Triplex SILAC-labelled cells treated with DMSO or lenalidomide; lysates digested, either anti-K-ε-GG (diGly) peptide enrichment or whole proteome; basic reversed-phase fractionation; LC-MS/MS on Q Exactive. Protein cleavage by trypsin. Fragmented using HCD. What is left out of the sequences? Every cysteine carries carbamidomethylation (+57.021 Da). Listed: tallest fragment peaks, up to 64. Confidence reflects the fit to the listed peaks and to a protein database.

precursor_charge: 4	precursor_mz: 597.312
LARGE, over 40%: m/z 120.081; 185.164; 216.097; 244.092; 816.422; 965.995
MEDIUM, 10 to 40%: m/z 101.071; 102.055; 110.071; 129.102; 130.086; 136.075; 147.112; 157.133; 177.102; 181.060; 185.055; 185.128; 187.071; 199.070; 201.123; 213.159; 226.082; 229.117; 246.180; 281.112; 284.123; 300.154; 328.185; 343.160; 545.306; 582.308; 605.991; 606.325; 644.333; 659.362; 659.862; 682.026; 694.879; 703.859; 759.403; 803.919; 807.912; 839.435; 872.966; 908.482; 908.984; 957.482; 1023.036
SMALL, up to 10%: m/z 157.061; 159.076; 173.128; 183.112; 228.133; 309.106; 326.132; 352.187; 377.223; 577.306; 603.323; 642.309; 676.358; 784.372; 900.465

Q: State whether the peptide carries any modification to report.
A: No, there is none to report.

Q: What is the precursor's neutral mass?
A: Multiplying (m/z − 1.00728) by 4 gives a neutral mass of 2385.219 Da.

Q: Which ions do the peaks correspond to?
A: y1 = 147.112, y2 = 246.180, y3 = 377.223, y9 2+ = 545.306, y11 2+ = 659.362, y12 2+ = 694.879, y13 2+ = 759.403, y14 2+ = 816.422, y15 2+ = 872.966, y15 3+ = 582.308, y16 2+ = 908.482, y16 3+ = 605.991, y17 2+ = 965.995, y17 3+ = 644.333, y18 3+ = 682.026, b2 = 244.092, b3 = 343.160, b6 = 642.309, y1-H2O = 129.102, y1-NH3 = 130.086, y14-NH3 2+ = 807.912, y17-NH3 2+ = 957.482, b2-H2O = 226.082, b3-NH3 = 326.132, a2 = 216.097, int(AL-CO) = 157.133, int(DA-CO) = 159.076, int(AL) = 185.128, int(VI-CO) = 185.164, int(DA) = 187.071, int(EV-CO) = 201.123, int(VI) = 213.159, int(LN) = 228.133, int(EV) = 229.117, int(IDA) = 300.154, int(VID) = 328.185, E immonium = 102.055, y16 3+ iso1 = 606.325, y11 2+ iso1 = 659.862, y16 2+ iso1 = 908.984

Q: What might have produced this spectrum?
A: NEVIDALNEAIDKREEGIMVK (prob. 0.99)